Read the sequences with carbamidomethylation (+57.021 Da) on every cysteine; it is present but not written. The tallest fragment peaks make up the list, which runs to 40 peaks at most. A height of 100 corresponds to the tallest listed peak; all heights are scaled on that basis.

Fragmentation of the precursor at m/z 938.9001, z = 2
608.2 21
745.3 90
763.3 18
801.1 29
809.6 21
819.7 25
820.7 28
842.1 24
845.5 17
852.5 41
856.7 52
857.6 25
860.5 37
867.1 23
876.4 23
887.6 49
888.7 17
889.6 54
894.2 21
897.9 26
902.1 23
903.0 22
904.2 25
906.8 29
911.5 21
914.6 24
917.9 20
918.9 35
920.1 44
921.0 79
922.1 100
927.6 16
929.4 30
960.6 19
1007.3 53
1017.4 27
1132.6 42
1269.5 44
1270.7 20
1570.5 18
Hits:
  GYCQVDFFDPGAAAACK: 90%
Error: -3.4 ppm | Matched intensity: 25% | Cleavages seen: 5 of 16
Fragment matches: 745.3 = y8; 1007.3 = y10; 1269.5 = y12; 1132.6 = b9; 860.5 = y9; 1017.4 = b8; 608.2 = b5; 1570.5 = b15

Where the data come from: The sample was digested using trypsin. The data were collected using CID fragmentation. MS2 resolution: low (0.5 m/z tolerance).